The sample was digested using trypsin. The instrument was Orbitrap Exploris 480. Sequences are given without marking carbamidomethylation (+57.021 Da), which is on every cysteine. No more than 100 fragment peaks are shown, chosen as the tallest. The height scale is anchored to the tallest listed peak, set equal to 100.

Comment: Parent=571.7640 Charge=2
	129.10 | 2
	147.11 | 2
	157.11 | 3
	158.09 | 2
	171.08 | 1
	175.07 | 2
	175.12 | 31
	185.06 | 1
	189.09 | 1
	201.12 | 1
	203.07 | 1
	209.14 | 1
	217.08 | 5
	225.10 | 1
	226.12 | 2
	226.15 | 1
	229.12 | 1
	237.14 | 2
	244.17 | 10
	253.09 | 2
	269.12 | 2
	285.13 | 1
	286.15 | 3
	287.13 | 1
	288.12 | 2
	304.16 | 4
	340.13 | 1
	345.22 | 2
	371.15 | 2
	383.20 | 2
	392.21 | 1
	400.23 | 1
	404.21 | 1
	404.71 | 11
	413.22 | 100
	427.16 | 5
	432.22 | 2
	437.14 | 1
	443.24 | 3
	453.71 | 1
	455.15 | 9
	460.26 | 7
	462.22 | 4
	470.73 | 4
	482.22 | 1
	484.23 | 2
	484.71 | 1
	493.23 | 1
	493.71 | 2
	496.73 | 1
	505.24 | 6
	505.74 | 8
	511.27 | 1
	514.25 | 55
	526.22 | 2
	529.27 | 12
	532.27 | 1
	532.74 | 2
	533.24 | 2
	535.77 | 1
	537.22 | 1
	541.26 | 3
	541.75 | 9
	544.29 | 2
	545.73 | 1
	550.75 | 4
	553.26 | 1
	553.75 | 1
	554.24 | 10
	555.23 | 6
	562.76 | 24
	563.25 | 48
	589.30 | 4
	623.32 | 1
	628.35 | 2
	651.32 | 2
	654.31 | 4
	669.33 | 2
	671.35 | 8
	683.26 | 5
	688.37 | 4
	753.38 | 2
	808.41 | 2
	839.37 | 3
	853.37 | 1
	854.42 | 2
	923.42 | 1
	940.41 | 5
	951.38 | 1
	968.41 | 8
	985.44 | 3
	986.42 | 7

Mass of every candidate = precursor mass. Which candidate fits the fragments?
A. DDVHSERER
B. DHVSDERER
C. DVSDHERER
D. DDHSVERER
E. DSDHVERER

E = DSDHVERER. Matched b and y ions by option: 9 for A, 10 for B, 9 for C, 11 for D and 14 for E.

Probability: 0.99
Assignments:
| m/z | ion |
|---|---|
| 157.11 | y1-18 |
| 158.09 | y1-17 |
| 175.07 | a2 |
| 175.12 | y1 |
| 185.06 | b2-18 |
| 201.12 | internal VE-28 |
| 203.07 | b2 |
| 209.14 | internal HV-28 |
| 225.10 | internal DH-28 |
| 229.12 | internal VE |
| 237.14 | internal HV |
| 253.09 | internal DH |
| 286.15 | y2-18 |
| 287.13 | y2-17 |
| 304.16 | y2 |
| 340.13 | internal SDH |
| 404.21 | y6-18(2+) |
| 404.71 | y6-17(2+) |
| 413.22 | y6(2+) |
| 427.16 | a4 |
| 443.24 | y3-17 |
| 455.15 | b4 |
| 460.26 | y3 |
| 462.22 | y7-17(2+) |
| 470.73 | y7(2+) |
| 484.71 | b8(2+) |
| 505.24 | y8-18(2+) |
| 505.74 | y8-17(2+) |
| 514.25 | y8(2+) |
| 562.76 | p-18(2+) |
| 563.25 | p-17(2+) |
| 589.30 | y4 |
| 671.35 | y5-17 |
| 683.26 | b6 |
| 688.37 | y5 |
| 808.41 | y6-17 |
| 839.37 | b7 |
| 940.41 | a8 |
| 951.38 | b8-17 |
| 968.41 | b8 |